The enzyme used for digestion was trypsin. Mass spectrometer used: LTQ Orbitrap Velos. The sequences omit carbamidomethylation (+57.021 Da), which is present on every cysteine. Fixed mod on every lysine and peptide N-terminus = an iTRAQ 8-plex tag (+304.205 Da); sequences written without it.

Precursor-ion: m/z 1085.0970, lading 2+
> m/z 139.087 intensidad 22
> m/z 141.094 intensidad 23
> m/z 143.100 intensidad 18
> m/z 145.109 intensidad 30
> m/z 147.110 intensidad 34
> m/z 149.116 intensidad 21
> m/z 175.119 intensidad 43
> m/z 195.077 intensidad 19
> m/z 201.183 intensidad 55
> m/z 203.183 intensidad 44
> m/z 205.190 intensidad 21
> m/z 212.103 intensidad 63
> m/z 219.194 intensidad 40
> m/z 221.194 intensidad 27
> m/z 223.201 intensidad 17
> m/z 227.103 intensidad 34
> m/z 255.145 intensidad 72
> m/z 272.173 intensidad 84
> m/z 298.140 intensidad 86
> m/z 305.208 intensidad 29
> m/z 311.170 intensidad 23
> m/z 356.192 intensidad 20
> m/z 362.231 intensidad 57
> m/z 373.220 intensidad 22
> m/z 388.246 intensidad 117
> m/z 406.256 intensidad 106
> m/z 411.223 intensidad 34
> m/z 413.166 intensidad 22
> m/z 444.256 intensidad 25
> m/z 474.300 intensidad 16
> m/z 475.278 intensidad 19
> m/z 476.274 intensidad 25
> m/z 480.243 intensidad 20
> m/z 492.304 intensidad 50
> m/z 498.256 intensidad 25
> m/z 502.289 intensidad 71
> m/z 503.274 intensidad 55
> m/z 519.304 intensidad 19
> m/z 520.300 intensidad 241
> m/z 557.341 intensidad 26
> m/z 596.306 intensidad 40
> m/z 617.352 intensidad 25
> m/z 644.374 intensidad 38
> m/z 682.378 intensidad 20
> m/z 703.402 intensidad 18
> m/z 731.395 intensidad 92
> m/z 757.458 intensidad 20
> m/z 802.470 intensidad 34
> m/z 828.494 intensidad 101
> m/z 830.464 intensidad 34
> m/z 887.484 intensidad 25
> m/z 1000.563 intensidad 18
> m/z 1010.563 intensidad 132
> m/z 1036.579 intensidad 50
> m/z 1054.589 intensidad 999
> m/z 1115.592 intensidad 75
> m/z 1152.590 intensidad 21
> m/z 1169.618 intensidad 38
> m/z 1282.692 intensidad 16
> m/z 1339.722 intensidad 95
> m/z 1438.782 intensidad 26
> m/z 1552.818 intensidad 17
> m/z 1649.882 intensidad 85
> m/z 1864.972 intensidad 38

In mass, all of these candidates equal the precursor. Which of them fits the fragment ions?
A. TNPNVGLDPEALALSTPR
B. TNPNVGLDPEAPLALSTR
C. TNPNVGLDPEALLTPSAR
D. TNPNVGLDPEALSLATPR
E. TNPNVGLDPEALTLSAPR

Selected: D, TNPNVGLDPEALSLATPR. b and y ions with a match: 21 for A, 19 for B, 19 for C, 23 for D and 20 for E.

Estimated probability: 99%
Annotation:
175.12,y1
212.10,internal NP
227.10,internal PE
255.15,y2-NH3
272.17,y2
298.14,internal PEA
311.17,internal PNV
356.19,y3-NH3
373.22,y3
406.26,b1
411.22,internal PEAL
413.17,internal DPEA
444.26,y4
492.30,a2
498.26,internal PEALS
502.29,b2-H2O
503.27,b2-NH3
520.30,b2
557.34,y5
596.31,internal PNVGLD
617.35,b3
644.37,y6
703.40,a4
731.40,b4
757.46,y7
802.47,a5
828.49,y8
830.46,b5
887.48,b6
1000.56,b7
1036.58,y10-H2O
1054.59,y10
1115.59,b8
1152.59,y11-NH3
1169.62,y11
1282.69,y12
1339.72,y13
1438.78,y14
1552.82,y15
1649.88,y16